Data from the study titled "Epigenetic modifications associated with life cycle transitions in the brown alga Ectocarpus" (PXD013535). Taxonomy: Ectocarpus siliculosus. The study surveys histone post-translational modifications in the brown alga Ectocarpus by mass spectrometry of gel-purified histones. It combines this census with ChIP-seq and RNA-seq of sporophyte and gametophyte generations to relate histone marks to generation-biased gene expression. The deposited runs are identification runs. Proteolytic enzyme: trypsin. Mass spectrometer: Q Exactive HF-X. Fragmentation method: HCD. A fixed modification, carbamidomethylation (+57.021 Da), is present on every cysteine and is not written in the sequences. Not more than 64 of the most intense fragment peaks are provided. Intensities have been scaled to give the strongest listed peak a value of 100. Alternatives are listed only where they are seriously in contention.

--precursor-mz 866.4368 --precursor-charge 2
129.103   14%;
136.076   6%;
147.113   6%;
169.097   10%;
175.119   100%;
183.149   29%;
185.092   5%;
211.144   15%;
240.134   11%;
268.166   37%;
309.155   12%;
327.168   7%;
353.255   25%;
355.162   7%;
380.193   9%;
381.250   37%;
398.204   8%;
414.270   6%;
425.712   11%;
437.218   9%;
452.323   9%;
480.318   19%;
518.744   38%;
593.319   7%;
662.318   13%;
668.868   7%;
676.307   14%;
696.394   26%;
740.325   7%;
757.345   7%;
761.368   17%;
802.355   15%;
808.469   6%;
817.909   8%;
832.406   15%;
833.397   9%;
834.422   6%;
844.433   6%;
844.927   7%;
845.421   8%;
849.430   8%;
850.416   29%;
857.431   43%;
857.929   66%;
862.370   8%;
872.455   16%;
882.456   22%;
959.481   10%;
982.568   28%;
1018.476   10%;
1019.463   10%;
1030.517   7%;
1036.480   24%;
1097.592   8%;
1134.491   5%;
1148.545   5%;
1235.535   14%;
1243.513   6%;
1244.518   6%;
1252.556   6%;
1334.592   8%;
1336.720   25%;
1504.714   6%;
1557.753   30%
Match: PLGLVTDADQERFDR, 0.99
PTMs: none
Formula: C74H118N22O26
Calculated monoisotopic mass: 1730.8588 Da
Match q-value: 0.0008
Species: Ectocarpus siliculosus
Order taken from the database: T6-D7, A8-D9, Q10-E11, F13-D14
What each peak is: y1 at 175.119, a2 at 183.149, b2 at 211.144, b3 at 268.166, a4 at 353.255, b4 at 381.250, y3 at 437.218, a5 at 452.323, b5 at 480.318, y8^2 at 518.744, y4 at 593.319, b7 at 696.394, y13^2 at 761.368, y14^2 at 817.909, y6-H2O at 832.406, y6-NH3 at 833.397, y6 at 850.416, parent-H2O^2 at 857.431, parent-NH3^2 at 857.929, b9 at 882.456, y8-H2O at 1018.476, y8-NH3 at 1019.463, y8 at 1036.480, y9-NH3 at 1134.491, y10-NH3 at 1235.535, y10 at 1252.556, y11-NH3 at 1334.592, y13-NH3 at 1504.714, b14 at 1557.753